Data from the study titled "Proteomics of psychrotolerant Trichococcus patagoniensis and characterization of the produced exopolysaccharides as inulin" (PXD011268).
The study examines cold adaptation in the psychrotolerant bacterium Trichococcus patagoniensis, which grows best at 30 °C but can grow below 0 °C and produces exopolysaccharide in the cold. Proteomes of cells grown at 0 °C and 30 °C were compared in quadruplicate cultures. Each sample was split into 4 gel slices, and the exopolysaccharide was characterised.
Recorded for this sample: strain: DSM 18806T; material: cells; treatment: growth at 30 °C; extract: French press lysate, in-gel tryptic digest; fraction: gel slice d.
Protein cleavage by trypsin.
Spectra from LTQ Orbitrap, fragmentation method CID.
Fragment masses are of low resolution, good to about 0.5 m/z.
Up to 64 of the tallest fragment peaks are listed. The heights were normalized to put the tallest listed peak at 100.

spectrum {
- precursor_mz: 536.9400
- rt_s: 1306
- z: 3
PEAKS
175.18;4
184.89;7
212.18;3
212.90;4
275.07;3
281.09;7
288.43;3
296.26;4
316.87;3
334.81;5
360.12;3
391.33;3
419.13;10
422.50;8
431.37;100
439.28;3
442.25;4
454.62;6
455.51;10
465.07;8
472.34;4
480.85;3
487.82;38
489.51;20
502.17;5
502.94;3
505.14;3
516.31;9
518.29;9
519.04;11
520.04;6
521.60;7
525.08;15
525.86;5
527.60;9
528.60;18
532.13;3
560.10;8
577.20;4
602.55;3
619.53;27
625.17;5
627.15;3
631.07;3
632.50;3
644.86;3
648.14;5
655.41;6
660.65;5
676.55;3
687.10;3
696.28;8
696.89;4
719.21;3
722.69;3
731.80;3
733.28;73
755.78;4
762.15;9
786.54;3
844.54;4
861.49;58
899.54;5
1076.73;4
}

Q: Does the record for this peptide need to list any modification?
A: No, nothing to report.

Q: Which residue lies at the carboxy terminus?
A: K, lysine.

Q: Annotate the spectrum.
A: 489.51: b9²⁺; 525.08: b10²⁺; 762.15: y8; 516.31: b10-H2O²⁺ or y11²⁺; 696.28: b14²⁺; 625.17: b12²⁺; 660.65: b13²⁺; 648.14: b6; 577.20: b5; 719.21: b7

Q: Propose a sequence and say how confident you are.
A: {"KSTPYAAQMAAEAAAK": "99%"}

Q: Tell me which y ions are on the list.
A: y8.

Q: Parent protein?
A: Small ribosomal subunit protein uS11 (rpsK, A0A2T5IP70), residues 56 to 71.

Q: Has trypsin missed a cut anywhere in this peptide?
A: 1, located after K1.